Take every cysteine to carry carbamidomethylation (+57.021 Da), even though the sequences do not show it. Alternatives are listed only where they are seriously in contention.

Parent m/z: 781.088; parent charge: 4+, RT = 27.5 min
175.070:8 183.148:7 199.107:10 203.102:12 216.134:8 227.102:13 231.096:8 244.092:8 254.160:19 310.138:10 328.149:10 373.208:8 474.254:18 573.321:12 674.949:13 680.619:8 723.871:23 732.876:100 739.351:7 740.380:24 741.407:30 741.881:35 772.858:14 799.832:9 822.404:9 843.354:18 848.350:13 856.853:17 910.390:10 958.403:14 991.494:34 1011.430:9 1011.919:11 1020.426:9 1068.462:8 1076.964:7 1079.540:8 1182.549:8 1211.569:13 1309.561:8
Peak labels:
y2-18	175.070
b2-17	199.107
b2	216.134
b6^2	310.138
PET internal	328.149
b19^3	680.619
b15^2	799.832
b8	843.354
b16^2	856.853
b19-17^2	1011.919
b19^2	1020.426
b10	1068.462
b20^2	1076.964
Possible identities:
#1 SKSDNSSHPQKDDGDNPETIMSSGNVNSSS [90%]
PTMs: none
Explained intensity: 22%
Bonds covered: 8 of 29
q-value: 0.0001
Protein: Sphingosine 1-phosphate receptor 1 (S1pr1, O08530)
Position in protein: 353-382
Observed mass: 3120.323 Da
Order not shown by the fragments: S1-K2, S3-S6, S7-H8, P9-Q10, K11-D15, P17-T19, M21-S30

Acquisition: The sample was prepared from Mus musculus. Digest: trypsin. The fragmentation method was HCD, and the measurements were made on Orbitrap Fusion Lumos.